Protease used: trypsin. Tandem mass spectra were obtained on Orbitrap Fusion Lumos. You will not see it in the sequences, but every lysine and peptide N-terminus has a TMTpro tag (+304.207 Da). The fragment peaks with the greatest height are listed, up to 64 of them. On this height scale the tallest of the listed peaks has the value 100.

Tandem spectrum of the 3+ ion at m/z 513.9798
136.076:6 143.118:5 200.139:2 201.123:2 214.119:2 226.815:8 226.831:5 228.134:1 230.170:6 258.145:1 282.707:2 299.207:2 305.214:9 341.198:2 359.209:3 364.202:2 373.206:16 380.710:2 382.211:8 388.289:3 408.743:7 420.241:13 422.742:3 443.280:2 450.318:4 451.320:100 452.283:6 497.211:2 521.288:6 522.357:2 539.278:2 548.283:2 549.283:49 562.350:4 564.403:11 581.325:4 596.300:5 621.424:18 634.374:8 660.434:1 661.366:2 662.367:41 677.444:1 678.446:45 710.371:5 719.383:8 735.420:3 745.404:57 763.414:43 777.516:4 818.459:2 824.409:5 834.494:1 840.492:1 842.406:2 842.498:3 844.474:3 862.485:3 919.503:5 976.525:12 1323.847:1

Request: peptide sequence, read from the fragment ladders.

The neutral mass is 1538.918 Da for the 3+ precursor at m/z 513.9798.

y ladder, starting at 19.018 for water plus a proton, read from the C-terminus:
y1 451.320: +432.302 = K(+304.21)
y2 564.403: +113.083 = L/I
y3 621.424: +57.021 = G
y4 678.446: +57.022 = G
y5 777.516: +99.070 = V
From the final y ion to the whole peptide (MH+): 762.41 = residues left unassigned

b ladder, starting at 1.007 for a proton, read from the N-terminus:
b1 420.241: +419.234 = D with the terminal +304.21
b2 549.283: +129.042 = E
b3 662.367: +113.084 = L/I
b4 763.414: +101.047 = T
b5 862.485: +99.071 = V
b6 919.503: +57.018 = G
b7 976.525: +57.022 = G
End of the b ladder to MH+ - H2O: 545.39 = possibly K(+304.21) + L/I

Sequence matched: DELTVGGIK (theoretical mass 1538.917 Da). These steps cannot tell L from I.

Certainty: secure
Peak labels: internal TV = 201.123; internal VGG = 214.119; internal GGI = 228.134; internal TVG = 258.145; y2^2+ = 282.707; cleaved tag = 305.214; b1 = 420.241; y1 = 451.320; a2 = 521.288; b2 = 549.283; y2 = 564.403; y3 = 621.424; a3 = 634.374; y4-18 = 660.434; b3 = 662.367; y4 = 678.446; a4 = 735.420; b4-18 = 745.404; b4 = 763.414; y5 = 777.516; a5 = 834.494; b5-18 = 844.474; b5 = 862.485; b6 = 919.503; b7 = 976.525